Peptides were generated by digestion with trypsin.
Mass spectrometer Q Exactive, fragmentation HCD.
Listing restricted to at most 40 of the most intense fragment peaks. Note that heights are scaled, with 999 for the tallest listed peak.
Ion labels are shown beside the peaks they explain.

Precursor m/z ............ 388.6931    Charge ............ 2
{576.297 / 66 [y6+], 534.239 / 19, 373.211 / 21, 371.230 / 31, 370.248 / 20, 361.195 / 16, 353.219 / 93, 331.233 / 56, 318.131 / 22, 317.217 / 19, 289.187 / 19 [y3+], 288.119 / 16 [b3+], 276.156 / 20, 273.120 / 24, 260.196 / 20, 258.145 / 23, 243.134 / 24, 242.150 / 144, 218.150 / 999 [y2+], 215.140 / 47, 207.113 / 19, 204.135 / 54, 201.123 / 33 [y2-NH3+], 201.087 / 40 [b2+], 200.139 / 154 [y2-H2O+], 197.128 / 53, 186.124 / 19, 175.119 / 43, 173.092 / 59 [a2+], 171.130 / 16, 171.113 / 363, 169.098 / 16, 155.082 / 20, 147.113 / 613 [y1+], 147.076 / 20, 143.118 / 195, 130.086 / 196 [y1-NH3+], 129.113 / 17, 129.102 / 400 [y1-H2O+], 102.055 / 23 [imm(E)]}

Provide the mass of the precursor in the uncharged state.
Evaluating 2 × (m/z − 1.00728) gives 775.372 Da.

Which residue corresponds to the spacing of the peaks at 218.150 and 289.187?
The match is alanine (A): gap 71.037, residue mass 71.037.

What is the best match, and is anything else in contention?
AESAEAAK [good]

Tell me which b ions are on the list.
b2 and b3.

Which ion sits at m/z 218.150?
The m/z 218.150 peak is y2+, meaning the last 2 residues (AK), charge 1+.

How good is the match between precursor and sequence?
With a calculated m/z of 388.6929, the error comes to +0.6 ppm.

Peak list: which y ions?
y1, y2, y3 and y6.